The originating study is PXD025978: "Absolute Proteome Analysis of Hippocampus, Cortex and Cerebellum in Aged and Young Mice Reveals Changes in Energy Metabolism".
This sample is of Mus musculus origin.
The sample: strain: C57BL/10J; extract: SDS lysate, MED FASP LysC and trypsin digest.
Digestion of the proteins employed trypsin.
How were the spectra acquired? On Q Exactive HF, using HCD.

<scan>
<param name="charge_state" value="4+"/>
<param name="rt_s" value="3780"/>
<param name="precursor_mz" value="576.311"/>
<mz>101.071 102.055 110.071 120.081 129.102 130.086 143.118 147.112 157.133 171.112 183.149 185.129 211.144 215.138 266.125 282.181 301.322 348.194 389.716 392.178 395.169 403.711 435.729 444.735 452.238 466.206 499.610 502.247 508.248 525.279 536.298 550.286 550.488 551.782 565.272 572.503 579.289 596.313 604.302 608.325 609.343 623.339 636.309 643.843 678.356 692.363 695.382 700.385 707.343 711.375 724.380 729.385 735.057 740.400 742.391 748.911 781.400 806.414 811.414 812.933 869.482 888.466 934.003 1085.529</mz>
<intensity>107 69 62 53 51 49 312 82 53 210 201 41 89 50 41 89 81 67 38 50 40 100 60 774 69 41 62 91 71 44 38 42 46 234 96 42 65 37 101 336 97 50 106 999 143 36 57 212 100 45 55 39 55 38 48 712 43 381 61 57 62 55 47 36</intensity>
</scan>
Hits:
1. VAAGHELQPLAIVDQRPSSRAS, probability 99%
Mods: none; Elemental formula: C98H164N32O32; Monoisotopic mass: 2301.2189 Da; Explained intensity: 80%; Backbone bonds with an ion: 13 of 21; Source protein: Gap junction alpha-1 protein (Gja1, P23242); Position in protein: 347-368; Protein's organism: Mus musculus; Neutral mass: 2301.215 Da; Peptide ends: one end was not made by the enzyme
Marked peaks:
101.071 Q immonium
102.055 E immonium
110.071 H immonium
143.118 a2
157.133 internal LA-CO
171.112 b2
183.149 internal PL-CO
185.129 internal LA
211.144 internal PL
266.125 internal AGH
282.181 internal PLA
395.169 internal AGHE
403.711 b8++
435.729 y8-H2O++
444.735 y8++
452.238 b9++
499.610 y14+++
502.247 y9++
508.248 internal HELQ
551.782 y10++
565.272 b6
604.302 y6
608.325 y11++
643.843 y12++
678.356 b7
700.385 y13++
711.375 y20+++
735.057 y21+++
740.400 y14-NH3++
742.391 y7-H2O
748.911 y14++
806.414 b8
812.933 y15++
869.482 y16++
888.466 y8
934.003 y17++
1085.529 y10-NH3